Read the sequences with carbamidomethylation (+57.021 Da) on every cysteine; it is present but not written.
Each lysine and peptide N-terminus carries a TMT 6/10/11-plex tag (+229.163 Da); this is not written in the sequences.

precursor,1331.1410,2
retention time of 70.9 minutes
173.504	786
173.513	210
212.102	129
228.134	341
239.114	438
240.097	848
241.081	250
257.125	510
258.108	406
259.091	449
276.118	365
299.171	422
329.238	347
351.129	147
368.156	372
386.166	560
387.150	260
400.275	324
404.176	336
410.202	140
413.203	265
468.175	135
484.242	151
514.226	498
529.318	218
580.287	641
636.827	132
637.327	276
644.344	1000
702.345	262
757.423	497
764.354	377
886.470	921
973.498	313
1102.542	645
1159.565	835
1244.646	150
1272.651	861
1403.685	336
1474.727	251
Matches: {"VAEDLESEGLMAEEVQAVQQQE": "99%"}
Modified residues: only the fixed ones | Elemental formula: C108[13C]4H182N27[15N]O44S | Monoisotopic mass: 2660.2690 Da | Share of listed intensity explained: 68% | Neutral mass: 2660.267 Da | Order not shown by the fragments: E13-Q16, A17-Q19, Q21-E22
Fragment annotation: 228.134 [int(VQ)]; 257.125 [int(QQ)]; 258.108 [y2-H2O]; 259.091 [y2-NH3]; 276.118 [y2]; 299.171 [int(VQA)]; 329.238 [b1]; 386.166 [y3-H2O]; 387.150 [y3-NH3]; 400.275 [b2]; 404.176 [y3]; 514.226 [y4-H2O]; 529.318 [b3]; 644.344 [b4]; 702.345 [y6]; 757.423 [b5]; 886.470 [b6]; 973.498 [b7]; 1102.542 [b8]; 1159.565 [b9]; 1244.646 [a10]; 1272.651 [b10]; 1403.685 [b11]; 1474.727 [b12]

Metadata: The specimen is from Homo sapiens. Phosphoproteomic comparison of non-functioning pituitary neuroendocrine tumours grouped as non-invasive/non-recurrent, invasive and recurrent, aiming to find phosphorylation markers of recurrence after surgery. Tumour lysates were pooled per subgroup, TMT 4-plex labelled, combined, fractionated into 12 fractions and each fraction run in duplicate. Experimental condition: material: pituitary tumour tissue; clinical group: non-functioning pituitary tumour; extract: TiO2 phosphopeptide enrichment; tmt channels: non-invasive/non-recurrent (126), invasive (127, 129), recurrent (130); fraction: bRPLC fraction 2. Enzymatic digestion was performed using trypsin. Precursors were fragmented using HCD; instrument: LTQ Orbitrap.